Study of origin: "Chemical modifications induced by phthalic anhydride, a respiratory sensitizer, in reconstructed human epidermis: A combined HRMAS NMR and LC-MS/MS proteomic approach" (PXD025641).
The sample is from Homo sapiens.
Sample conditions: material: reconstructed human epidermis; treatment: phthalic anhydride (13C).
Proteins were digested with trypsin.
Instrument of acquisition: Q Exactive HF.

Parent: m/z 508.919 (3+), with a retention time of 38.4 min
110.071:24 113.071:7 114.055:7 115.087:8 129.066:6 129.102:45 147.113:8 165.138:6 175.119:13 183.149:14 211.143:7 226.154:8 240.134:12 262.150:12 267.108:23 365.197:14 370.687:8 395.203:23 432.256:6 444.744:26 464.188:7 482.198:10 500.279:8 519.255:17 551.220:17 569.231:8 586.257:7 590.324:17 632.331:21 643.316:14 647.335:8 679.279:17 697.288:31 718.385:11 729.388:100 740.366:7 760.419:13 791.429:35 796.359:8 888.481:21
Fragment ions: y1 (175.119), y2 (262.150), y4 (519.255), y5 (632.331), y6 (729.388), y6++ (365.197), b2 (267.108), b4 (482.198), b5 (569.231), b6 (697.288), b7 (796.359), b4-H2O (464.188), b5-H2O (551.220), b6-H2O (679.279), internal-PL-CO (183.149), internal-PL (211.143), H immonium (110.071)
Proposed sequence: HENTSQVPLQESR (confident, 99%)
Mods: none
Molecular formula: C62H101N21O24
Share of listed intensity explained: 52%
Backbone bonds with an ion: 9 of 12
Observed mass: 1523.735 Da
Stretches of unproven order: H1-E2, N3-T4, Q10-E11